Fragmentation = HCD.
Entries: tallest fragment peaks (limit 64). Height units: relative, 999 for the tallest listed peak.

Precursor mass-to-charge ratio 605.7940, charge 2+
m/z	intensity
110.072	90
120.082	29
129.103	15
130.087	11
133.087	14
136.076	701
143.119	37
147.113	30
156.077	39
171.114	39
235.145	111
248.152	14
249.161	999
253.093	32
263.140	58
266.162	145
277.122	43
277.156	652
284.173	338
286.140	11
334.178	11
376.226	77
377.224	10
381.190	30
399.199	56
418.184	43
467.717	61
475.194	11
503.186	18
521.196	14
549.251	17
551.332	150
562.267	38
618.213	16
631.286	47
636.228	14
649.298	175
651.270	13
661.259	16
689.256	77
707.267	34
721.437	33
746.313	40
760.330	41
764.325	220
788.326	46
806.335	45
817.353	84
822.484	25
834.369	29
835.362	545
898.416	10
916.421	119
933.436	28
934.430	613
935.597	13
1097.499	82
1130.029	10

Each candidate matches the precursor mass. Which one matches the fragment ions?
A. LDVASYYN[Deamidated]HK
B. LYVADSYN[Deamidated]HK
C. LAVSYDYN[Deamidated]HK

Answer: B
b and y ions matched: 6 for A, 14 for B and 6 for C.

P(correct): 0.99
Matched peaks: 147.113 -> y1 | 284.173 -> y2 | 399.199 -> y3 | 562.267 -> y4 | 649.298 -> y5 | 764.325 -> y6 | 835.362 -> y7 | 418.184 -> y7 2+ | 934.430 -> y8 | 467.717 -> y8 2+ | 1097.499 -> y9 | 549.251 -> y9 2+ | 277.156 -> b2 | 376.226 -> b3 | 129.103 -> y1-H2O | 130.087 -> y1-NH3 | 266.162 -> y2-H2O | 381.190 -> y3-H2O | 631.286 -> y5-H2O | 746.313 -> y6-H2O | 817.353 -> y7-H2O | 916.421 -> y8-H2O | 249.161 -> a2 | 143.119 -> int VA-CO | 171.114 -> int VA | 235.145 -> int YV-CO | 253.093 -> int N[Deamidated]H | 263.140 -> int YV | 286.140 -> int VAD | 334.178 -> int YVA | 110.072 -> immonium H | 136.076 -> immonium Y